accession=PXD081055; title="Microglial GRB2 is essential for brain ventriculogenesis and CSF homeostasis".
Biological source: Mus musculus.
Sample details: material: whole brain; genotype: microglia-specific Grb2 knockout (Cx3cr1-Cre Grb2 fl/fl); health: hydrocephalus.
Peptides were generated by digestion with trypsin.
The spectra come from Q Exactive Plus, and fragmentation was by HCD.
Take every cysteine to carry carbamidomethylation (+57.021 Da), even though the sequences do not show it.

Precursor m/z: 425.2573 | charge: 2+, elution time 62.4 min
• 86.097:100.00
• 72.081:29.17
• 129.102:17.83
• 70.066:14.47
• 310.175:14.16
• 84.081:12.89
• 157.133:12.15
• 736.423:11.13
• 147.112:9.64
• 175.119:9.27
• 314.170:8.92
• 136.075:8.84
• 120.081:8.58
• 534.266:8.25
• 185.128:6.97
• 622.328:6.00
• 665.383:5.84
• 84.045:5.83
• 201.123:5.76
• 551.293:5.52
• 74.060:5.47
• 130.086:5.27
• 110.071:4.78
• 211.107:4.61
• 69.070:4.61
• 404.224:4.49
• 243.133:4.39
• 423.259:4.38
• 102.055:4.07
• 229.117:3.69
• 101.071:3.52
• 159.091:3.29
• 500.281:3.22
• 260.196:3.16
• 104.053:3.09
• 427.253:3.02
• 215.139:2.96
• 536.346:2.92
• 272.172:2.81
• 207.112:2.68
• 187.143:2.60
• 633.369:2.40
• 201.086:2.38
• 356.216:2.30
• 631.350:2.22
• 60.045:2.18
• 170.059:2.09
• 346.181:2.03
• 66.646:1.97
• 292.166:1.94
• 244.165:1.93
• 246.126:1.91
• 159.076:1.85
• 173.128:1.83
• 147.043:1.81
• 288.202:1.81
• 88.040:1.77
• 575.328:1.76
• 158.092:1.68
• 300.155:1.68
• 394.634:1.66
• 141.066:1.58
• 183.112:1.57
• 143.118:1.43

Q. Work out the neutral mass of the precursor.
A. 848.500 Da, which is the difference m/z − 1.00728 multiplied by 2.

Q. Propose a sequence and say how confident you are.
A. IAELIYK
Estimated probability: 99%

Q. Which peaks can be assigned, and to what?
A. 147.112 [y1] | 310.175 [y2] | 423.259 [y3] | 536.346 [y4] | 665.383 [y5] | 736.423 [y6] | 185.128 [b2] | 314.170 [b3] | 427.253 [b4] | 129.102 [y1-H2O] | 130.086 [y1-NH3] | 292.166 [y2-H2O] | 157.133 [a2] | 201.086 [internal-AE] | 215.139 [internal-EL-CO] | 243.133 [internal-EL] | 356.216 [internal-ELI] | 84.045 [imm(E-H2O)] | 84.081 [imm(K-NH3)] | 86.097 [imm(L/I)] | 102.055 [imm(E)] | 136.075 [imm(Y)]